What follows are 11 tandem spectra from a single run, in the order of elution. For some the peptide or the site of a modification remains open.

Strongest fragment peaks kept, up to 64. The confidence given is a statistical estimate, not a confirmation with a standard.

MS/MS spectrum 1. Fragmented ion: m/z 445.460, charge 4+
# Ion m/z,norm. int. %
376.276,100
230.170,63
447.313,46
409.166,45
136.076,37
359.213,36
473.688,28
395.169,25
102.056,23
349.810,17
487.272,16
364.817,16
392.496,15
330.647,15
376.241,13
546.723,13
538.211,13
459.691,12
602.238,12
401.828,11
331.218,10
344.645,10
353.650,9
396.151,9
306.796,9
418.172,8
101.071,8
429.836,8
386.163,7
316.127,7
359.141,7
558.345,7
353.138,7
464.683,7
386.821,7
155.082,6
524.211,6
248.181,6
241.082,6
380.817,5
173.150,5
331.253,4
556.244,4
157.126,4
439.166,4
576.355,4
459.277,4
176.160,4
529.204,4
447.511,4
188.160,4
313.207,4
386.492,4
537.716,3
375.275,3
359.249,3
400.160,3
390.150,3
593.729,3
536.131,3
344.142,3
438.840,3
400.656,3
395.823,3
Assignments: -
Best candidate: no confident match

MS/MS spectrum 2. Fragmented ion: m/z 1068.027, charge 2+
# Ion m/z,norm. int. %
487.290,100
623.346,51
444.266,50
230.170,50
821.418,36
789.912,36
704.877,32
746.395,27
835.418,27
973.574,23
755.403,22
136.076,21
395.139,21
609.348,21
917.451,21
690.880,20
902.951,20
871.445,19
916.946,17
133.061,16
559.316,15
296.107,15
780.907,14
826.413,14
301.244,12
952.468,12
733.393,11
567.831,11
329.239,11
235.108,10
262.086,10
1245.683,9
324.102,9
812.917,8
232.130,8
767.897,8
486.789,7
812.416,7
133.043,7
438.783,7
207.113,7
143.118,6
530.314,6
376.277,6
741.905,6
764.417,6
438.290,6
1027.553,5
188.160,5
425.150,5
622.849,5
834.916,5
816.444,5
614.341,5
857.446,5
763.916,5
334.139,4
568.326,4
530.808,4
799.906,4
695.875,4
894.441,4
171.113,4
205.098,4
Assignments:
133.04: immonium C(cam)
133.06: y1
136.08: immonium Y
230.17: tag ion
232.13: y2
301.24: a1
329.24: b1
395.14: internal C(cam)YA
425.15: internal YTC(cam)
444.27: b2
530.31: internal DK(tmt)G
559.32: b7++
614.34: b8-H2O++
623.35: b8++
695.88: b9-H2O++
704.88: b9++
746.40: b10-H2O++
755.40: b10++
826.41: b11-H2O++
835.42: b11++
916.95: b12++
917.45: b12++ isotope
952.47: b13++
973.57: b5
1245.68: b8
Best candidate: (tmt)-VDK(tmt)GDSGQYTC(cam)YAVN (prob. 0.99)
Modified residues: a TMT 6/10/11-plex tag on the N-terminus, a TMT 6/10/11-plex tag on K3 and carbamidomethylation on C11
Cleavages seen: 11 of 14
Protein match: Titin (Ttn, A2ASS6)
Specificity: one end was not made by the enzyme

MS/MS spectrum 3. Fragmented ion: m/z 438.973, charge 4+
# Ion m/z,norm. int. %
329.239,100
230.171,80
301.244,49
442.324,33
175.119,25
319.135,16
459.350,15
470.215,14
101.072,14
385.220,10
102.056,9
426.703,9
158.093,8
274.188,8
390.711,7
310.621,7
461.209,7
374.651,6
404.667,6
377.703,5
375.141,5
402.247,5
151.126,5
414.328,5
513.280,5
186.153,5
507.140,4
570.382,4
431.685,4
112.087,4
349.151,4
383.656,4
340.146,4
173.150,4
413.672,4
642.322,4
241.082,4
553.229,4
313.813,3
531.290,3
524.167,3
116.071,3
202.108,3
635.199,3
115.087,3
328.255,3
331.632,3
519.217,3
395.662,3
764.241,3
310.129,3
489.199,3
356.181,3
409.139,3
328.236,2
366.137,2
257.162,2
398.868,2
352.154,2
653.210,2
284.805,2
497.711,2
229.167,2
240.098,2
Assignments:
101.07: immonium Q
102.06: immonium E
112.09: immonium R-NH3
158.09: y1-NH3
175.12: y1
230.17: tag ion
257.16: y2-NH3
274.19: y2
301.24: a1
329.24: b1
385.22: y3-NH3
402.25: y3
404.67: y6-H2O++
409.14: internal LE(ca)Q
413.67: y6++
414.33: a2
442.32: b2
461.21: y7-H2O++
470.22: y7++
513.28: y4-H2O
519.22: y8-NH3++
524.17: internal DLE(ca)Q
531.29: y4
570.38: b3
642.32: y5-NH3
Best candidate: (tmt)-VLQEDLEQEQVR + a calcium ion in place of two protons (+37.947 Da) (site open) (prob. 0.90)
Protein match: Dystrophin (Dmd, P11531)

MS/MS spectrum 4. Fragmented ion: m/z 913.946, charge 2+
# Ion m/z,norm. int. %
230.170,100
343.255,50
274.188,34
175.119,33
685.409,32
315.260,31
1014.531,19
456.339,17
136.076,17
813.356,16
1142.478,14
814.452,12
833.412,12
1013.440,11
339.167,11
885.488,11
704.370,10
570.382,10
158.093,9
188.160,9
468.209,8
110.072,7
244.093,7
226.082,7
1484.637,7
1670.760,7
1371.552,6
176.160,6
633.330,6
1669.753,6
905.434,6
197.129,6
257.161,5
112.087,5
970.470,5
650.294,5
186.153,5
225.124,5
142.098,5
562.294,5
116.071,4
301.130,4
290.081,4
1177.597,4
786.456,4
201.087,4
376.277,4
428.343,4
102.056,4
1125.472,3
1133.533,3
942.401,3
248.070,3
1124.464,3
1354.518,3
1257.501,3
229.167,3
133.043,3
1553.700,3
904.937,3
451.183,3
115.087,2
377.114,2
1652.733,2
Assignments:
102.06: immonium E
112.09: immonium R-NH3
133.04: immonium C(cam)
136.08: immonium Y
158.09: y1-NH3
175.12: y1
201.09: internal EA
230.17: tag ion
248.07: internal SC(cam)
257.16: y2-NH3
274.19: y2
290.08: internal C(cam)E
315.26: a1
343.26: b1
377.11: internal SC(cam)E
428.34: a2
451.18: internal AEYS
456.34: b2
570.38: b3
650.29: y5
685.41: b4
786.46: a5
813.36: y6
814.45: b5
885.49: b6
904.94: prec-H2O++
905.43: prec-NH3++
942.40: y7
1013.44: y8
1014.53: b7
1124.46: y9-H2O
1125.47: y9-H2O isotope
1142.48: y9
1177.60: b8
1257.50: y10
1354.52: y11-NH3
1371.55: y11
1484.64: y12
1553.70: b11
Best candidate: (tmt)-LLNDEAEYSC(cam)EVR (prob. 0.99)
Modified residues: a TMT 6/10/11-plex tag on the N-terminus and carbamidomethylation on C10
Cleavages seen: 10 of 12
Protein match: Titin (Ttn, A2ASS6)
Specificity: one end was not made by the enzyme

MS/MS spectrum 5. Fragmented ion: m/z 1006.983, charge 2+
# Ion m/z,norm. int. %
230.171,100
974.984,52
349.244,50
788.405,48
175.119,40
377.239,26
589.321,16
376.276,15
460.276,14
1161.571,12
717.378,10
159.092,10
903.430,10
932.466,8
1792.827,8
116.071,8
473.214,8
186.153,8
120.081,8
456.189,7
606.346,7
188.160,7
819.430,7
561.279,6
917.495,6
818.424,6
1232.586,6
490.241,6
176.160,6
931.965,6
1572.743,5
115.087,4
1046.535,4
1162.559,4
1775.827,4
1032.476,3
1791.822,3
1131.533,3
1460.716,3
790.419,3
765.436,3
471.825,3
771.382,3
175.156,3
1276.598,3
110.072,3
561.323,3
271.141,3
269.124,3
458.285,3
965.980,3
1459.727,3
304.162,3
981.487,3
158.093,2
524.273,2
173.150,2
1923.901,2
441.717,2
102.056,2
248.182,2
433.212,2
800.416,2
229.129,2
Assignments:
102.06: immonium E
120.08: immonium F
158.09: y1-NH3
159.09: immonium W
175.12: y1
230.17: tag ion
304.16: y2
349.24: a1
377.24: b1
460.28: b2-CH4SO
473.21: y3-NH3
490.24: y3
524.27: b2
561.28: y4
589.32: b3-CH4SO
717.38: b4-CH4SO
771.38: y6-NH3
788.41: y6
818.42: b5-CH4SO
819.43: b5-CH4SO isotope
903.43: y7
917.50: b6-CH4SO
974.98: prec-CH4SO++
981.49: b6
1032.48: y8
1046.54: b7-CH4SO
1131.53: y9
1232.59: y10
1459.73: b11-CH4SO
Best candidate: (tmt)-FM(ox)EQTVEDNLAWER (prob. 0.99)
Modified residues: a TMT 6/10/11-plex tag on the N-terminus and oxidation on M2
Cleavages seen: 11 of 13
Protein match: Myomesin 2 (Myom2, Q14BI5)
Specificity: one end was not made by the enzyme

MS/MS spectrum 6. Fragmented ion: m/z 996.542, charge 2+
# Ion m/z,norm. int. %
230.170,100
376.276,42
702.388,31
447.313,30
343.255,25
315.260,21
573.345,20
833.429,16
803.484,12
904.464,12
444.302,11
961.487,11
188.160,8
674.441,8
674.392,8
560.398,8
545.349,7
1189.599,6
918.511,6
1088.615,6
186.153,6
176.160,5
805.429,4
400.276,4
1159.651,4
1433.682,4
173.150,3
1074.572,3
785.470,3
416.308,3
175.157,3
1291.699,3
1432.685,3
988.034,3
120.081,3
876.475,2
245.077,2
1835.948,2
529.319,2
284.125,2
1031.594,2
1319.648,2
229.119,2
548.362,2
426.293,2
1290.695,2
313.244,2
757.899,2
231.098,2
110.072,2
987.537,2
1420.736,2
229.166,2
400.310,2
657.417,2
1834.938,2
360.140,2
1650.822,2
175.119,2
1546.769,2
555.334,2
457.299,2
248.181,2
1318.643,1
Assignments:
229.12: internal LD
230.17: tag ion
231.10: internal TE
245.08: internal DE
315.26: a1
343.26: b1
360.14: internal TEE
376.28: y1
416.31: a2
426.29: b2-H2O
444.30: b2
447.31: y2
545.35: a3
555.33: b3-H2O
560.40: y3
573.35: b3
657.42: y4-NH3
674.39: a4
674.44: y4
702.39: b4
785.47: y5-H2O
803.48: y5
805.43: a5
833.43: b5
876.48: a6
904.46: b6
918.51: y6
961.49: b7
987.54: prec-H2O++
988.03: prec-NH3++
1031.59: y7
1074.57: b8
1088.62: y8
1159.65: y9
1189.60: b9
1290.70: y10
1291.70: y10 isotope
1318.64: b10
1319.65: b10 isotope
1432.69: b11
1433.68: b11 isotope
Best candidate: (tmt)-LTEEMAGLDENIAK(tmt) (prob. 0.99)
Modified residues: a TMT 6/10/11-plex tag on the N-terminus and a TMT 6/10/11-plex tag on K14
Cleavages seen: 13 of 13
Specificity: one end was not made by the enzyme

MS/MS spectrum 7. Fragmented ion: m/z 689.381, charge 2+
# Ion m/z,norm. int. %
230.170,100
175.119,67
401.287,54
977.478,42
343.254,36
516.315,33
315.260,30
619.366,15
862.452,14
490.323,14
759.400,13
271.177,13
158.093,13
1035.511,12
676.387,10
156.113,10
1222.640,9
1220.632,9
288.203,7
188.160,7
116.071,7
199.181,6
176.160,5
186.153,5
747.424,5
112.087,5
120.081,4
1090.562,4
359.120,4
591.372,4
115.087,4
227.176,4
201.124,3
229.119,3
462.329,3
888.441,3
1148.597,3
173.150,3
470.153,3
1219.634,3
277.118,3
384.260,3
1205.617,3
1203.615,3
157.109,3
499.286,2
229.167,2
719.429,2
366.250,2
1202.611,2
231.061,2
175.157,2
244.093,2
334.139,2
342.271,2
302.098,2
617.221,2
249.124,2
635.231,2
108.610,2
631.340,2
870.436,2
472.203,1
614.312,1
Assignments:
112.09: immonium R-NH3
120.08: immonium F
157.11: y1-H2O
158.09: y1-NH3
175.12: y1
199.18: internal IL-CO
201.12: internal DI-CO
227.18: internal IL
229.12: internal DI
230.17: tag ion
231.06: internal N(deam)D
244.09: internal GAN(deam)
249.12: internal FE-CO
271.18: y2-NH3
277.12: internal FE
288.20: y2
302.10: internal AN(deam)D
315.26: a1
334.14: internal FEG
343.25: b1
359.12: internal GAN(deam)D
384.26: y3-NH3
401.29: y3
462.33: a2
490.32: b2
499.29: y4-NH3
516.32: y4
591.37: a3
614.31: y5-NH3
619.37: b3
631.34: y5
676.39: b4
719.43: a5
747.42: b5
759.40: y7
862.45: b6
870.44: y8-H2O
888.44: y8
977.48: b7
1035.51: y9
1090.56: b8
Best candidate: (tmt)-IFEGAN(deam)DILR (prob. 0.99)
Modified residues: a TMT 6/10/11-plex tag on the N-terminus and deamidation on N6
Cleavages seen: 9 of 9
Protein match: Very long-chain specific acyl-CoA dehydrogenase, mitochondrial (Acadvl, P50544)

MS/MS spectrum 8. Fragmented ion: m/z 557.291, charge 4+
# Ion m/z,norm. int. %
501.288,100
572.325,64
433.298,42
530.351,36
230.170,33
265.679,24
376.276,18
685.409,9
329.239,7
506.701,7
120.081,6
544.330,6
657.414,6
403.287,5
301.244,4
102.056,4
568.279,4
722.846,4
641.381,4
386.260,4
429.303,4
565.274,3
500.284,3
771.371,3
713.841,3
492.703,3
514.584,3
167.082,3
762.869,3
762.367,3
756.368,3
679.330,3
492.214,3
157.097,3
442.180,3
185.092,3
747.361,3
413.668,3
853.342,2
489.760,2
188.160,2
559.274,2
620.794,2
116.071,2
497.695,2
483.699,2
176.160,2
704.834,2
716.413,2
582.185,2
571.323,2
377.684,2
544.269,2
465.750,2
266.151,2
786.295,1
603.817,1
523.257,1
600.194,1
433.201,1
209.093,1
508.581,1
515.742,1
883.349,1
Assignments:
102.06: immonium E
120.08: immonium F
157.10: internal PS-CO
167.08: internal PS-H2O
185.09: internal PS
230.17: tag ion
265.68: y3++
301.24: a1
329.24: b1
376.28: y1
377.68: y5++
386.26: b2
433.20: y6-H2O++
433.30: y2
501.29: b3
515.74: y7++
530.35: y3
544.33: a4
565.27: y8++
572.33: b4
620.79: y9-H2O++
657.41: a5
679.33: y10++
685.41: b5
713.84: y11-H2O++
722.85: y11++
762.37: y12-H2O++
762.87: y12-H2O++ isotope
771.37: y12++
Best candidate: (tmt)-VGDAIPSVEVFEGEPGK(tmt), carrying a calcium ion in place of two protons (+37.947 Da) at an undetermined site (prob. 0.90)
Protein match: Peroxiredoxin-5, mitochondrial (Prdx5, P99029)

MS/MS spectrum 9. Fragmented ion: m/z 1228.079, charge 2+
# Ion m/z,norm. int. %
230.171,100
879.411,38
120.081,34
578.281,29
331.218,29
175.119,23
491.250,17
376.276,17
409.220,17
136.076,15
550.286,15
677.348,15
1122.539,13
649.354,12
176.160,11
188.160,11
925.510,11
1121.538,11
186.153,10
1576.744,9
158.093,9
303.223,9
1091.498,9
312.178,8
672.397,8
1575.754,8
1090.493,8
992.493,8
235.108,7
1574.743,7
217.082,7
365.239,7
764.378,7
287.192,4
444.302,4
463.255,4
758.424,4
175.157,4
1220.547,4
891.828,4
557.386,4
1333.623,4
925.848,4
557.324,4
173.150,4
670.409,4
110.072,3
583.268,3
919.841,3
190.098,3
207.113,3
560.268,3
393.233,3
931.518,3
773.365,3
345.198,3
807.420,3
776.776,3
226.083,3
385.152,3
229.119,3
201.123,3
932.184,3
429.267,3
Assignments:
120.08: immonium F
158.09: y1-NH3
175.12: y1
201.12: internal DI-CO
207.11: internal FS-CO
217.08: internal SE
229.12: internal DI
230.17: tag ion
235.11: internal FS
303.22: a1
331.22: b1
409.22: y3
463.26: a2
491.25: b2
550.29: a3
560.27: b3-H2O
578.28: b3
649.35: a4
677.35: b4
764.38: b5
879.41: b6
992.49: b7
1090.49: y9
1091.50: y9 isotope
1121.54: b8
1122.54: b8 isotope
1574.74: y13
1575.75: y13 isotope
Best candidate: (tmt)-TC(cam)SVSDIEIENGFFSESFR selected as M+2 (prob. 0.75); alternatively (tmt)-TC(cam)SVSDIEIEN(deam)GFFSESFR selected as M+1 (prob. 0.20)
A deamidated peptide is hard to tell from a heavier isotope of the unmodified one.
Protein match: Complement factor H-related protein C (Cfhr4, Q0KHD3)

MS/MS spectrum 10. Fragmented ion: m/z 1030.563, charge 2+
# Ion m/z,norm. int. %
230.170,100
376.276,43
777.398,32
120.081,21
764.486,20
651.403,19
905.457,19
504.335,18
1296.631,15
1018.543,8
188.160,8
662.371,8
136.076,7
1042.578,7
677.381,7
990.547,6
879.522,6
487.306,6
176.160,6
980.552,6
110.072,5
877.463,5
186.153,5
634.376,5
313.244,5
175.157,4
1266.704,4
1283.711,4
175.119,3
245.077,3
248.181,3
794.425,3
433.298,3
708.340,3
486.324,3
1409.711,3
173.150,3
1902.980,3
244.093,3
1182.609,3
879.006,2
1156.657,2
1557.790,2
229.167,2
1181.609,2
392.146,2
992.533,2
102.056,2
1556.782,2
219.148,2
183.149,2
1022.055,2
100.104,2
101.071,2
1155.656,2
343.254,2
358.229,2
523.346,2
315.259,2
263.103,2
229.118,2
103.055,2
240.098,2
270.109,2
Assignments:
101.07: immonium Q
120.08: immonium F
136.08: immonium Y
229.12: internal DI
230.17: tag ion
244.09: internal DQ
376.28: y1
486.32: y2-H2O
487.31: y2-NH3
504.34: y2
634.38: a3
651.40: y3
662.37: b3
764.49: y4
777.40: b4
877.46: a5
879.52: y5
905.46: b5
990.55: a6
1018.54: b6
1022.06: prec-NH3++
1042.58: y6
1155.66: y7
1156.66: y7 isotope
1181.61: b7
1182.61: b7 isotope
1266.70: y8-NH3
1283.71: y8
1296.63: b8
1409.71: b9
1556.78: b10
1557.79: b10 isotope
Best candidate: (tmt)-GFK(succ)DQIYDIFQK(tmt) (prob. 0.90)
Modified residues: a TMT 6/10/11-plex tag on the N-terminus, succinylation on K3 and a TMT 6/10/11-plex tag on K12
Cleavages seen: 9 of 11
Protein match: Eukaryotic initiation factor 4A-I (Eif4a1, P60843)

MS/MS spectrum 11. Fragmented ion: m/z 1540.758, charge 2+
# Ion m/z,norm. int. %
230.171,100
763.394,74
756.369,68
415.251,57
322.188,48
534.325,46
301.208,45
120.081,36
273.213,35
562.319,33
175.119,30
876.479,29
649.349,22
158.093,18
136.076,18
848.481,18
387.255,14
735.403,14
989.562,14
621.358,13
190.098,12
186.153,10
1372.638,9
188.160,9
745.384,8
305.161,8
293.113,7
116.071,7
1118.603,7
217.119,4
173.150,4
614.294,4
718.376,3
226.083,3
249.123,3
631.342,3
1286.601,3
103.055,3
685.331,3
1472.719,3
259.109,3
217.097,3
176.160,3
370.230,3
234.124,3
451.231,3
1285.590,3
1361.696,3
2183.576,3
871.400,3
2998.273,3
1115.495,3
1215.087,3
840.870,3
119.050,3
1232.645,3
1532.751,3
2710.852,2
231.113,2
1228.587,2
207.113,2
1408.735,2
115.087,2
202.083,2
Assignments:
120.08: immonium F
136.08: immonium Y
158.09: y1-NH3
175.12: y1
202.08: internal SN
230.17: tag ion
231.11: internal FT-H2O
249.12: internal FT
273.21: a1
293.11: internal YE
301.21: b1
305.16: y2-NH3
322.19: y2
387.26: a2
415.25: b2
451.23: y3
534.33: a3
562.32: b3
614.29: y4
621.36: a4
631.34: b4-H2O
649.35: b4
685.33: y5
735.40: a5
745.38: b5-H2O
756.37: y6
763.39: b5
848.48: a6
871.40: y7
876.48: b6
989.56: b7
1115.50: y9
1118.60: b8
1228.59: y10
1232.65: b9
1361.70: b10
1372.64: y12
Best candidate: (tmt)-ANFSNILENEFTVSGLTE(me)DAAYEFR (prob. 0.85)
Modified residues: a TMT 6/10/11-plex tag on the N-terminus and methylation on E18
Cleavages seen: 20 of 24
Protein match: Titin (Ttn, A2ASS6)

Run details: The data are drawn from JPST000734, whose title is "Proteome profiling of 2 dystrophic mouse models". In terms of species, the sample is from Mus musculus. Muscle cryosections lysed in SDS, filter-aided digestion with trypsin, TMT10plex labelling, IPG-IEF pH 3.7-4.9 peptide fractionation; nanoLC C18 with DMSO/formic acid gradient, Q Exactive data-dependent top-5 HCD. The sample: strain: C57BL/6 background; material: tibialis anterior muscle; health: mixed: healthy and Duchenne muscular dystrophy models; multiplexed genotypes: wild type, mdx, mdx52 (3 mice each); fraction: IEF fraction 18. Proteolysis was carried out with trypsin. The instrument was Q Exactive, and the fragmentation method was HCD.